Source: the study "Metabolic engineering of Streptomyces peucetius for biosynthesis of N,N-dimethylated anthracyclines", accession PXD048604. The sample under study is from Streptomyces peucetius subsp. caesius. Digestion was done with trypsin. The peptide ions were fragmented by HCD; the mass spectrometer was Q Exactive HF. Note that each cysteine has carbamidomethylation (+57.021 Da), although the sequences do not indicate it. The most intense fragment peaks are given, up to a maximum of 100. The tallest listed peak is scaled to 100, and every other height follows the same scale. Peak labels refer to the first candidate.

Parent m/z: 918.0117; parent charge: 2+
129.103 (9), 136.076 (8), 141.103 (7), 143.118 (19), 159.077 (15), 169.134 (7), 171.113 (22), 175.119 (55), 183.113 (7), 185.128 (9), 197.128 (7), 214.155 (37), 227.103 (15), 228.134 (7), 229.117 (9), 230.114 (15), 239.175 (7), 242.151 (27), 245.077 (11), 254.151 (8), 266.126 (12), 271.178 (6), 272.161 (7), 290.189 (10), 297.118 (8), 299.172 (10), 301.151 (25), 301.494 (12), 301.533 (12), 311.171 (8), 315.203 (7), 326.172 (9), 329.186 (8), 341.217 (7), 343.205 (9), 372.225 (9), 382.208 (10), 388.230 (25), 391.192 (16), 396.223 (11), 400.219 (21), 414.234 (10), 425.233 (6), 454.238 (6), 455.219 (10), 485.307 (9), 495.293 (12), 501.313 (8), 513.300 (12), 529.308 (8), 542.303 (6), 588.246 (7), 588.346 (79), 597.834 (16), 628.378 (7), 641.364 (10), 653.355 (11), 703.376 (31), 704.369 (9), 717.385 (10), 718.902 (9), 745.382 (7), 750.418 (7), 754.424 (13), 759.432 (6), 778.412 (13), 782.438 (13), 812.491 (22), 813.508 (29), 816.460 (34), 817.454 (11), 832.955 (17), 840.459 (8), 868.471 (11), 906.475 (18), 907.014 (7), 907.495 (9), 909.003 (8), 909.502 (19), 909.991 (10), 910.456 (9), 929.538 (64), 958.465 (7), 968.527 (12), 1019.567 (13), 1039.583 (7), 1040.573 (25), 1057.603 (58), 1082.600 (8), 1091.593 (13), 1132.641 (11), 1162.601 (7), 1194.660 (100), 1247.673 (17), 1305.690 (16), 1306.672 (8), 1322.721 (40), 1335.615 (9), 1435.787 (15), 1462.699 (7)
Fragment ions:
- a2+, 143.12
- internal TG, 159.08
- b2+, 171.11
- y1+, 175.12
- internal AL, 185.13
- internal LQ-CO, 214.16
- internal IGG, 228.13
- internal LD, 229.12
- internal ATG, 230.11
- internal LQ, 242.15
- b3-H2O+, 254.15
- internal QH, 266.13
- b3+, 272.16
- internal ATGA, 301.15
- b4-H2O+, 311.17
- b4+, 329.19
- a5+, 372.23
- b5-H2O+, 382.21
- y4+, 388.23
- b5+, 400.22
- a6+, 485.31
- b6-H2O+, 495.29
- y5+, 501.31
- b6+, 513.30
- y10++, 529.31
- y6+, 588.35
- y11++, 597.83
- b7+, 641.36
- y12-NH3++, 653.36
- y7+, 703.38
- b8+, 778.41
- y15++, 782.44
- y8+, 816.46
- y16++, 832.96
- y17++, 868.47
- b9+, 906.48
- precursor-H2O++, 909.00
- precursor-NH3++, 909.50
- y9+, 929.54
- b10+, 1019.57
- y10-H2O+, 1039.58
- y10-NH3+, 1040.57
- y10+, 1057.60
- b11+, 1132.64
- y11+, 1194.66
- b12+, 1247.67
- y12-NH3+, 1305.69
- y12+, 1322.72
- y13+, 1435.79
Top candidate: VATGALQHQLLDSIGGVR
Est. probability: 99%
Modifications: none | Molecular formula: C79H135N25O25 | Calculated monoisotopic mass: 1834.0061 Da | Matched intensity: 68% | Cleavages seen: 15 of 17 | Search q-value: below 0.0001 | Species: Streptomyces peucetius